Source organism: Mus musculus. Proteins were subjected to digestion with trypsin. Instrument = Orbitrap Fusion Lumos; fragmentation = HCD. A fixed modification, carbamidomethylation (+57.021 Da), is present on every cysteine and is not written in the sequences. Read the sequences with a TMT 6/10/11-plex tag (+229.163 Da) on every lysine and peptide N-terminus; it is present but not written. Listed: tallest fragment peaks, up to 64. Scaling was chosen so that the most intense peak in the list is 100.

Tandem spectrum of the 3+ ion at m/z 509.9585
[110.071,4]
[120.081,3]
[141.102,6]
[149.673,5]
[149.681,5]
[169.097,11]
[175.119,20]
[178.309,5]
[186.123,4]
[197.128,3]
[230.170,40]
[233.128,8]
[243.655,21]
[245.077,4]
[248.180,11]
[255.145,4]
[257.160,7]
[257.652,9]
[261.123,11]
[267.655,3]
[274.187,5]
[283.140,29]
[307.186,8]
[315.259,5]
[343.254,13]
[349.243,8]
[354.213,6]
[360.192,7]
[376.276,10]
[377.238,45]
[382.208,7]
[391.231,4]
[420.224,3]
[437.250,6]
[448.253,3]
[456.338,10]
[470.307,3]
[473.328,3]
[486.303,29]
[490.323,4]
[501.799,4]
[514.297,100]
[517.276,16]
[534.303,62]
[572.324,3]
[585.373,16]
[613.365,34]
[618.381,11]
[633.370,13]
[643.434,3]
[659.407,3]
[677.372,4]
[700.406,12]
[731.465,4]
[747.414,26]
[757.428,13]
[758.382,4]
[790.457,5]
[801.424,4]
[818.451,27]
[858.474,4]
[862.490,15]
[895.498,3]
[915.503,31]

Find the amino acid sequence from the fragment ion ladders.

The precursor m/z of 509.9585 at charge 3+ translates to a neutral mass of 1526.854 Da.

y ions: C-terminus first, starting mass water plus a proton (19.018):
y1 175.119: +156.101 = R
y2 274.187: +99.068 = V
y3 437.250: +163.063 = Y
y4 534.303: +97.053 = P
y5 633.370: +99.067 = V
y6 747.414: +114.044 = N
y7 818.451: +71.037 = A
y8 915.503: +97.052 = P
From the last y ion to the whole peptide (MH+): 612.36 = unidentified residues

b series | from N-terminus | start H+ (1.007):
b1 377.238: +376.231 = F with the terminal +229.16
b2 514.297: +137.059 = H
b3 613.365: +99.068 = V
b ion 895.498: +282.133 = unidentified residues

With a calculated mass of 1526.856 Da, FHVPANVPYVR is the matched peptide.

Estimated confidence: 99%
Peaks accounted for:
- imm(H), 110.07
- imm(F), 120.08
- int. PA-CO, 141.10
- int. PA, 169.10
- y1, 175.12
- int. VP, 197.13
- tag ion, 230.17
- int. PY-CO, 233.13
- y2-NH3, 257.16
- b2++, 257.65
- int. PY, 261.12
- y4++, 267.66
- y2, 274.19
- int. PAN, 283.14
- b3++, 307.19
- a1, 349.24
- int. VPY, 360.19
- b1, 377.24
- int. VPAN, 382.21
- b5++, 391.23
- y3-NH3, 420.22
- y3, 437.25
- b6++, 448.25
- a2, 486.30
- b2, 514.30
- y4-NH3, 517.28
- y4, 534.30
- a3, 585.37
- b3, 613.37
- y5, 633.37
- b10++, 677.37
- y6, 747.41
- y7-NH3, 801.42
- y7, 818.45
- b6, 895.50
- y8, 915.50